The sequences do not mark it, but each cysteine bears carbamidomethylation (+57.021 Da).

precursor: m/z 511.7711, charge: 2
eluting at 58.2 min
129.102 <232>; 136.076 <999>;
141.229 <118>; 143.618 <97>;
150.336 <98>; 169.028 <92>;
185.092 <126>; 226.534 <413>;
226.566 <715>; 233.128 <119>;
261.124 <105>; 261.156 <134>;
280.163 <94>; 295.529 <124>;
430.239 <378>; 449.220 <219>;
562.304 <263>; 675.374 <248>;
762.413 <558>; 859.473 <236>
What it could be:
#1 YPSLLGMNK	0.50
#2 YPSILGMNK	0.50
Measured neutral mass: 1021.528 Da
Annotation, taking the likeliest candidate: 261.156 [y2], 449.220 [y4], 562.304 [y5], 762.413 [y7], 859.473 [y8], 430.239 [y8++], 261.124 [b2], 129.102 [y1-H2O], 233.128 [a2], 185.092 [int. PS], 136.076 [Y immonium]

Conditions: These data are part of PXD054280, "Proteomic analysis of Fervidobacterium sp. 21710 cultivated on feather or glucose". Experimental condition: organism: Fervidobacterium sp; strain: DSM 21710; genome: CP126500. The protease here was trypsin. Spectra from Orbitrap Exploris 480.